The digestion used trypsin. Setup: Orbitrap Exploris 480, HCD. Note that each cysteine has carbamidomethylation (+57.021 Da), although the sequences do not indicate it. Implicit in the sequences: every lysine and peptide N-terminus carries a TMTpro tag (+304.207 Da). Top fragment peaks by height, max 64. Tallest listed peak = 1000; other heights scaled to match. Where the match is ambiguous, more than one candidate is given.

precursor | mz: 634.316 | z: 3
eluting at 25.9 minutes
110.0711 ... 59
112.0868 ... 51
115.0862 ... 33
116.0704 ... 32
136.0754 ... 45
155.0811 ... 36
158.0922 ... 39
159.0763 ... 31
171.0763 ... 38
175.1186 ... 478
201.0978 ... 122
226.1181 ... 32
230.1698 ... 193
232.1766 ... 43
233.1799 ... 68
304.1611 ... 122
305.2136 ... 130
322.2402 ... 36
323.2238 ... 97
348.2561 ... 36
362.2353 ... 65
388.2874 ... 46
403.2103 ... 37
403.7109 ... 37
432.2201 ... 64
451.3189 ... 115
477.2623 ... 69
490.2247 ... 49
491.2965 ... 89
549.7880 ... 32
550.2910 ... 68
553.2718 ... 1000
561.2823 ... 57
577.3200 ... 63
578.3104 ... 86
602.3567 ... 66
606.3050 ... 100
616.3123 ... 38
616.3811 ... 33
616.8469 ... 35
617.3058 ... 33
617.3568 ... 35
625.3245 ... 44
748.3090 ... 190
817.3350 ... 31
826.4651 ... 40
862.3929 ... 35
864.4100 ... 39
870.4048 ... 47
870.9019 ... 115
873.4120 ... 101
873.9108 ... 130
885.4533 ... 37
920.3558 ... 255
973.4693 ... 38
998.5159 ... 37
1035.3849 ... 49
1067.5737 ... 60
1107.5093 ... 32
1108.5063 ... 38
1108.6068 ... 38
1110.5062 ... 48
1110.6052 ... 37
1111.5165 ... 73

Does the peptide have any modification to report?
Yes. To report: deamidation on N3 and deamidation on N5.

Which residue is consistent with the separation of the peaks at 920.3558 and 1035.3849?
It works out to 115.0291, which fits asparagine (N) with deamidation (residue mass 115.0269).

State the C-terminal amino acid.
Residue: arginine (R).

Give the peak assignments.
175.1186 -> y1 +R; 304.1611 -> y2 +E; 490.2247 -> y4 +GE; 748.3090 -> y6 +EE; 920.3558 -> y8 +GN[Deamidated]; 1035.3849 -> y9 +N[Deamidated]; 491.2965 -> b3++ +EKN[Deamidated]; 577.3200 -> b5++ +GN[Deamidated]; 158.0922 -> y1-NH3; 112.0868 -> imm(R-NH3); 305.2136 -> tag ion

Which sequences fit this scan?
EKN[Deamidated]GN[Deamidated]EEGEER [99%]

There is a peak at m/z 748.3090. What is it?
Peak m/z 748.3090 -> y6: the last 6 residues (EEGEER), charge 1+.

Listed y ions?
y1, y2, y4, y6, y8 and y9.

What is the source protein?
BOS complex subunit NOMO1 (NOMO1, Q15155), residues 722 to 732 (other genes whose proteins hold it: 2).